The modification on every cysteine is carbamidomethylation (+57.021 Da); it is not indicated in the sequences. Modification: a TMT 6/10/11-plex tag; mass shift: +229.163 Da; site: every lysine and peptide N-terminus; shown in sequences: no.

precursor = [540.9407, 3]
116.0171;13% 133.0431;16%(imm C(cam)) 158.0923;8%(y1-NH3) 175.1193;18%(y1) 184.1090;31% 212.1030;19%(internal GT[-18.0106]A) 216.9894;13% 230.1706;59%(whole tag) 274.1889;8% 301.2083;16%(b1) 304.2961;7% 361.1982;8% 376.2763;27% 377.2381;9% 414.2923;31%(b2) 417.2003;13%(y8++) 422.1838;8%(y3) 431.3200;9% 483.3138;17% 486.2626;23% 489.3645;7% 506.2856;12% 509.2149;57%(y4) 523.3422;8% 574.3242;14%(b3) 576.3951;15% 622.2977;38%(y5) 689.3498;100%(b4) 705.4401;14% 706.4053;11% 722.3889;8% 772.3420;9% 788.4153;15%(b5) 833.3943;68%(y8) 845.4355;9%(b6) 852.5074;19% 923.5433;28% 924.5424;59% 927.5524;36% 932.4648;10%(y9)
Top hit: ALCDVGT[-18.0106]AISCSR - 0.85
Mods: dehydration on T7 | Precursor error: +2.5 ppm | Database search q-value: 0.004 | Residues the ladder does not order: T7-A8, C11-S12

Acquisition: The sample material stems from Rattus norvegicus. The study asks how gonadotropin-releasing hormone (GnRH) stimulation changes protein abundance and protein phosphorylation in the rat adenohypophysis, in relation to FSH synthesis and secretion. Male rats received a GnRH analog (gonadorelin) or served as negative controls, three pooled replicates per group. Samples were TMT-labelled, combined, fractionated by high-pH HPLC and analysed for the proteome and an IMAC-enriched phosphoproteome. Protease for the digest: trypsin. Spectra from Q Exactive HF, fragmentation method HCD.